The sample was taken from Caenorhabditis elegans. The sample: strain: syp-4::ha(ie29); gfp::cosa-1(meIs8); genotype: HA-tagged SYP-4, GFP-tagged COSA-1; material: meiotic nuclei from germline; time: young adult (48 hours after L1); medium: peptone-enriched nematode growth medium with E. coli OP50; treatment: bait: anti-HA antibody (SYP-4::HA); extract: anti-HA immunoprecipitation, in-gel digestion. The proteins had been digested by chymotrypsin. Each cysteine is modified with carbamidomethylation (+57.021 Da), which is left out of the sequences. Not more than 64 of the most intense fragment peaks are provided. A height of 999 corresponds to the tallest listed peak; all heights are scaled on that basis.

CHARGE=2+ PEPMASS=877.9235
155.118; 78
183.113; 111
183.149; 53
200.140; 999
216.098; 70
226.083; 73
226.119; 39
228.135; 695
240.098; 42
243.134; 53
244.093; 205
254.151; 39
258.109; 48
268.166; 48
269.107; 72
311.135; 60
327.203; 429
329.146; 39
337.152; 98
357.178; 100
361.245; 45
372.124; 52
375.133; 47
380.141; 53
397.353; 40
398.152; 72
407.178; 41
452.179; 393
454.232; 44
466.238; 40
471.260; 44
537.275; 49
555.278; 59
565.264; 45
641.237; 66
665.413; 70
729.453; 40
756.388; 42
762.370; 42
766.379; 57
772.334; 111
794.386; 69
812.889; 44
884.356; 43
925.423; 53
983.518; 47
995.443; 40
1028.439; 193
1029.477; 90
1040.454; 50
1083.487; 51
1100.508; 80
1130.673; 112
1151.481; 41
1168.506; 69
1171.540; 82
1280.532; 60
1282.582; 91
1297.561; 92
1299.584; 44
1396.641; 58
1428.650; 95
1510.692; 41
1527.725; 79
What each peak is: 772.334 (y6) | 1029.477 (y8) | 1100.508 (y9) | 1171.540 (y10) | 1428.650 (y12) | 1527.725 (y13) | 228.135 (b2) | 327.203 (b3) | 983.518 (b9) | 243.134 (y2-H2O) | 357.178 (y3-H2O) | 884.356 (y7-NH3) | 1083.487 (y9-NH3) | 1282.582 (y11-NH3) | 1510.692 (y13-NH3) | 200.140 (a2) | 216.098 (internal EN-CO) | 226.083 (internal EN-H2O) | 240.098 (internal EQ-H2O) | 244.093 (internal EN) | 258.109 (internal EQ) | 269.107 (internal HM) | 311.135 (internal EQA-H2O) | 329.146 (internal EQA) | 375.133 (internal MEN) | 380.141 (internal EHM-H2O) | 398.152 (internal EHM) | 466.238 (internal AKEH)
Putative peptide: NLVEQAAKEHMENEL
Assignment confidence: secure, 99%
Formula: C73H119N21O27S | Theoretical neutral mass: 1753.8305 Da | Share of listed intensity explained: 61% | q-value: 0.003 | Observed mass: 1753.832 Da | Residues whose order the peaks leave open: N1-L2, E4-Q5, K8-E9, H10-L15